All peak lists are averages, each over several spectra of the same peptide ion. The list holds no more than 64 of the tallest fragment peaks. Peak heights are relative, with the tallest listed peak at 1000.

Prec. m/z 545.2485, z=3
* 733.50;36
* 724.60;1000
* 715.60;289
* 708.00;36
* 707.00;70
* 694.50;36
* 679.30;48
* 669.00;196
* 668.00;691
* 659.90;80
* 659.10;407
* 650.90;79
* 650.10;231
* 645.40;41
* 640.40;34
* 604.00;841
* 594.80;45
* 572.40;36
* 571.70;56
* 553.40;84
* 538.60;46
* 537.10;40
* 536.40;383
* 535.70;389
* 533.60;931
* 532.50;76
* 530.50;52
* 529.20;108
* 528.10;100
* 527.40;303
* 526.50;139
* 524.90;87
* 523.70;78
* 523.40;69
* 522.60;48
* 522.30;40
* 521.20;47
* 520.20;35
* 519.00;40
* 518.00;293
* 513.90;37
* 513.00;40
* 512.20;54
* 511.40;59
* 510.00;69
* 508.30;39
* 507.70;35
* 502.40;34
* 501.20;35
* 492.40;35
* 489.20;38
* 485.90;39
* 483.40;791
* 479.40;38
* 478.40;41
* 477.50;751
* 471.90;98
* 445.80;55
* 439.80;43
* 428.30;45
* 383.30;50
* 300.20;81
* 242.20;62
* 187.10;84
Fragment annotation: b2 at 187.10; b3 at 300.20; y3 at 383.30; b4 at 428.30; y12^3+ at 483.40; y8^2+ at 518.00; y13^3+ at 526.50; b5 at 529.20; y9^2+ at 553.40; y10^2+ at 604.00; y5 at 645.40; y11^2+ at 668.00; y12-18^2+ at 715.60; y12^2+ at 724.60
Assignment: GELQTAM(+15.99)EIM(+15.99)DHAR, firm
PTMs: oxidation on M7 and oxidation on M10; Formula: C65H108N20O25S2; Calculated mass: 1632.7236 Da; Cleavages seen: 8 of 13; Protein's organism: Schizosaccharomyces pombe; Residues whose order the peaks leave open: M7-I9, M10-D11, H12-R14

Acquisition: Taxonomy: Schizosaccharomyces pombe. Fragmentation was done with CID. MS2 resolution: low (0.5 m/z tolerance).